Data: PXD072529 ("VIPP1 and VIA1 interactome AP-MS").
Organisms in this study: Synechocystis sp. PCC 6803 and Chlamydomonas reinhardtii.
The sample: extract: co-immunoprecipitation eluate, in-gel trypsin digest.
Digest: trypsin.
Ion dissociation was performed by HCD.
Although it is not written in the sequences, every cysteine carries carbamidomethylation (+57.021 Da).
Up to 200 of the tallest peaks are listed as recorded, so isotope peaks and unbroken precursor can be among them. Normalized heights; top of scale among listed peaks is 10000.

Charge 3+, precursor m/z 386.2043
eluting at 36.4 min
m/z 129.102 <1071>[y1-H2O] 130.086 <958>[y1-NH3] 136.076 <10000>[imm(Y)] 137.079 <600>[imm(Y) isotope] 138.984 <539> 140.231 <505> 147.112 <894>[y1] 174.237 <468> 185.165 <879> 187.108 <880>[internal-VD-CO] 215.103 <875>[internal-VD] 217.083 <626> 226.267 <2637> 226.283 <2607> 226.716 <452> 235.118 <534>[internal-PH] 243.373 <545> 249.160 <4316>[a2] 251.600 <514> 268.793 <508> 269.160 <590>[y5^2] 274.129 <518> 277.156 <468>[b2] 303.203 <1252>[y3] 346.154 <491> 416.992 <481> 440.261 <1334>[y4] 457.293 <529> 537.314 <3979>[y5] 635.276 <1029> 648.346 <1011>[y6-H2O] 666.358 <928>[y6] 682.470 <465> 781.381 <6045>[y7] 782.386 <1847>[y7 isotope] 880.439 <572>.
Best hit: YIVDEPHGVK [secure, 99%]
Monoisotopic mass: 1155.5924 Da | Error: -1.2 ppm | Protein: glutamate--tRNA ligase (CHLRE_11g467547v5, A8JF35) | Protein positions: 723-732 | Protein's organism: Chlamydomonas reinhardtii | Measured neutral mass: 1155.591 Da | Termini: one end was not made by the enzyme | Order taken from the database: Y1-I2, G8-V9